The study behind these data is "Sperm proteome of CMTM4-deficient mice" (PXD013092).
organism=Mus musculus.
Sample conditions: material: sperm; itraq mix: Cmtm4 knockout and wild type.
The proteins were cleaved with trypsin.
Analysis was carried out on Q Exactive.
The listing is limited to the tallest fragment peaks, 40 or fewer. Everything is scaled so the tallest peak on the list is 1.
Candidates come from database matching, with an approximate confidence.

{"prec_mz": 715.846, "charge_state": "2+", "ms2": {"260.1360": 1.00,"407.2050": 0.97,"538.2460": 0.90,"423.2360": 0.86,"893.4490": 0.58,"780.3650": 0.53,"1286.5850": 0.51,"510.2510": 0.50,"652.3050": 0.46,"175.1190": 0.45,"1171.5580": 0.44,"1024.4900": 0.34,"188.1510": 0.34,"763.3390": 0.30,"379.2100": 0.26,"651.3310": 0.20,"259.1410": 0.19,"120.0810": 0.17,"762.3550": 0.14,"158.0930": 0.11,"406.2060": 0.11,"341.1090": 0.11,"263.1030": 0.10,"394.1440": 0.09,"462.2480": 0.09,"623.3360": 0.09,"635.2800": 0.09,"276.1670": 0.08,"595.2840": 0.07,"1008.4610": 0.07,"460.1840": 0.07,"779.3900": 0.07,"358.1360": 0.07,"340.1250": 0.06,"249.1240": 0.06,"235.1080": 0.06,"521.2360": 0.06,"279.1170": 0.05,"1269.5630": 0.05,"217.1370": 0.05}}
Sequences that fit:
1. [+144.1021]-DFMIQGGDFTR | 0.99
Calculated mass: 1429.6782 Da | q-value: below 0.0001 | Source protein: Peptidyl-prolyl cis-trans isomerase B (Ppib, P24369) | Taxon: Mus musculus | Stretches of unproven order: G7-D8
Interpreted peaks: 120.0810 is imm. F, 158.0930 is y1-NH3, 175.1190 is y1, 235.1080 is int(DF-CO), 249.1240 is int(FT), 259.1410 is y2-NH3, 260.1360 is b1, 263.1030 is int(DF), 276.1670 is y2, 279.1170 is int(FM), 358.1360 is int(QGGD), 379.2100 is a2, 406.2060 is y3-NH3, 407.2050 is b2, 423.2360 is y3, 510.2510 is a3, 521.2360 is y4-NH3, 538.2460 is b3, 595.2840 is y5, 623.3360 is a4, 635.2800 is y6-NH3, 651.3310 is b4, 652.3050 is y6, 762.3550 is b5-NH3, 763.3390 is y7-NH3, 779.3900 is b5, 780.3650 is y7, 893.4490 is y8, 1008.4610 is b8, 1024.4900 is y9, 1171.5580 is y10